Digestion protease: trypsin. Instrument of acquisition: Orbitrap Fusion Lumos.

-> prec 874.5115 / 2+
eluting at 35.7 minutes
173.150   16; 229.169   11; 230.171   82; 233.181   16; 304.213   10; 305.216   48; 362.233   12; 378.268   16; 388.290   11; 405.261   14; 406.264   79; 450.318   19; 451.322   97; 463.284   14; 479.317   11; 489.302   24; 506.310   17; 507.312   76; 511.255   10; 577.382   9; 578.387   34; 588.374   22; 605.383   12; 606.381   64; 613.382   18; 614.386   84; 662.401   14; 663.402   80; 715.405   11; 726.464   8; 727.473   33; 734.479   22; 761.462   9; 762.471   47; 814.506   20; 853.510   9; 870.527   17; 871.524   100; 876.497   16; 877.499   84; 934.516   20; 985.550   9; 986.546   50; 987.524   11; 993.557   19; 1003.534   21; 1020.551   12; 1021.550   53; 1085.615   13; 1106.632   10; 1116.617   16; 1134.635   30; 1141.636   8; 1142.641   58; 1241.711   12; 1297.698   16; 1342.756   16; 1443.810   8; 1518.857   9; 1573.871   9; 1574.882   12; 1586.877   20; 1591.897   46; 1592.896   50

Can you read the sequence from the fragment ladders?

The neutral mass calculated from the precursor m/z 874.5115 and charge 2+ is 1747.008 Da.

y ions read from the C-terminal end; the starting point is water plus a proton (19.018):
y1 451.322: +432.304 = K(+304.21)
y2 614.386: +163.064 = Y
y3 727.473: +113.087 = L/I
y4 814.506: +87.033 = S
y5 871.524: +57.018 = G
y6 986.546: +115.022 = D
y7 1085.615: +99.069 = V
y8 1142.641: +57.026 = G
y9 1241.711: +99.070 = V
y10 1342.756: +101.045 = T
From the last y ion to the whole peptide (MH+): 405.26 = T with the terminal +304.21

Reading the b ions from the N-terminus, with a proton (1.007) as the start:
b1 406.264: +405.257 = T with the terminal +304.21
b2 507.312: +101.048 = T
b3 606.381: +99.069 = V
b4 663.402: +57.021 = G
b5 762.471: +99.069 = V
b6 877.499: +115.028 = D
b7 934.516: +57.017 = G
b8 1021.550: +87.034 = S
b9 1134.635: +113.085 = L/I
b10 1297.698: +163.063 = Y
Delta mass, final b ion to full peptide (MH+ minus water): 432.31 = K(+304.21)

It matches [TMTpro]-TTVGVDGSLYK[TMTpro], which is 1747.001 Da by calculation. The masses do not tell L from I, so that choice is not read from the ladders.

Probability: 0.99
Fragment assignments:
y1 +K[TMTpro] 451.322
y2 +Y 614.386
y3 +L 727.473
y4 +S 814.506
y5 +G 871.524
y6 +D 986.546
y7 +V 1085.615
y8 +G 1142.641
y9 +V 1241.711
y10 +T 1342.756
b1 +[TMTpro]-T 406.264
b2 +T 507.312
b3 +V 606.381
b4 +G 663.402
b5 +V 762.471
b6 +D 877.499
b7 +G 934.516
b8 +S 1021.550
b9 +L 1134.635
b10 +Y 1297.698
y5-H2O 853.510
b2-H2O 489.302
b3-H2O 588.374
b8-H2O 1003.534
b9-H2O 1116.617
a1 378.268
a2 479.317
a3 578.387
a5 734.479
a8 993.557
whole tag 305.216